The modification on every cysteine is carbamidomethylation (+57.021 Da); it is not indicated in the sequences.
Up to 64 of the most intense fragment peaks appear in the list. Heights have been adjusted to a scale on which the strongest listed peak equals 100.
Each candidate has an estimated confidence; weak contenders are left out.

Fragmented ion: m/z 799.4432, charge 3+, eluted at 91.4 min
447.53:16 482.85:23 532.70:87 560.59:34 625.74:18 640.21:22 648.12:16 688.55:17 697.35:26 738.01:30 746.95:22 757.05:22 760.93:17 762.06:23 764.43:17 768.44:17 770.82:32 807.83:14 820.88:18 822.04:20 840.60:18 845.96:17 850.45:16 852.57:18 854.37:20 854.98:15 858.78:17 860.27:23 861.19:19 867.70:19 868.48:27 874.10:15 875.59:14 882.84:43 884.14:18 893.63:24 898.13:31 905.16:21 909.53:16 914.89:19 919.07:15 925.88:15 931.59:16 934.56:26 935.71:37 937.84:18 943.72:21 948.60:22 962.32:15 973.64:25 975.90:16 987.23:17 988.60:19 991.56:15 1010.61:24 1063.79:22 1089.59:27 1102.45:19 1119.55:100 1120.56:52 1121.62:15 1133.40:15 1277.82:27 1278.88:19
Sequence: DVPVKKVLEVAVPNFKSPASASN (tentative)
Observed mass: 2395.308 Da
Fragment annotation:
mz,ion
560.59,y11^2
882.84,b16^2
991.56,b9-17
1089.59,b10-18 or b21^2
1119.55,y11
1120.56,y11 M+1
1277.82,b12
1278.88,b12 M+1

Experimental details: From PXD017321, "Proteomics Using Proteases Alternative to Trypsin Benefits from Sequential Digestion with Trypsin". Sample source (organism): Schizosaccharomyces pombe OY26. Experimental condition: strain: oy26; material: whole cell lysate; extract: in-gel digest with AspN. Protein digestion was performed with Asp-N. How were the spectra acquired? On LTQ Orbitrap Elite, using CID. Fragment tolerance: 0.5 m/z.